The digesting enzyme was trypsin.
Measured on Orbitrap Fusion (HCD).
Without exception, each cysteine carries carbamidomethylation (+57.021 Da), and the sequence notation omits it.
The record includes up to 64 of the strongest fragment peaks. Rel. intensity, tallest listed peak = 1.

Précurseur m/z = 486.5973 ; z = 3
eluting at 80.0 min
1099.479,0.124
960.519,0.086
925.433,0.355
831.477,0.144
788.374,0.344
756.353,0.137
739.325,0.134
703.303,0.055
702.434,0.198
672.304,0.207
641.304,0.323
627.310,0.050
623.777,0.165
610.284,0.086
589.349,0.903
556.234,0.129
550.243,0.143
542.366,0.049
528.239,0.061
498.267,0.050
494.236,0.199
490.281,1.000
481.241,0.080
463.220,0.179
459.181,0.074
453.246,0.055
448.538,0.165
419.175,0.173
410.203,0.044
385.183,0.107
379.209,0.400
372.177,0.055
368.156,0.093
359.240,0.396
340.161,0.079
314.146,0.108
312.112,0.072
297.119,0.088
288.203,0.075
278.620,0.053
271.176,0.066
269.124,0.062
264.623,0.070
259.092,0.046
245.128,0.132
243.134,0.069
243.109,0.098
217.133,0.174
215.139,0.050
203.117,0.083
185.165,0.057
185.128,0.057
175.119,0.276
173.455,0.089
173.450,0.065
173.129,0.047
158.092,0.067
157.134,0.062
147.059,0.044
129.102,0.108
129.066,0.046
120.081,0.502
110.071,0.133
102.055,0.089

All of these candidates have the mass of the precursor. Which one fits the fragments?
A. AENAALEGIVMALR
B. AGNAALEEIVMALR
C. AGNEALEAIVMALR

B: AGNAALEEIVMALR. Matching the b and y ions to the spectrum gives 7 for A, 15 for B and 9 for C.

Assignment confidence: firm, 99%
Assigned peaks: y4 490.281; y5 589.349; y3 359.240; y1 175.119; y6 702.434; y7 831.477; b8 756.353; b8-NH3 739.325; b4 314.146; b5 385.183; b3 243.109; b5-NH3 368.156; imm(E) 102.055; b4-NH3 297.119; b7-NH3 610.284; y8 960.519; b6-NH3 481.241; y2 288.203; int. LE 243.134; y1-NH3 158.092; y2-NH3 271.176; int. AL-CO 157.134; int. AL 185.128; int. LEE 372.177; int. LE-CO 215.139; b7 627.310; b6 498.267; b2 129.066; int. EE 259.092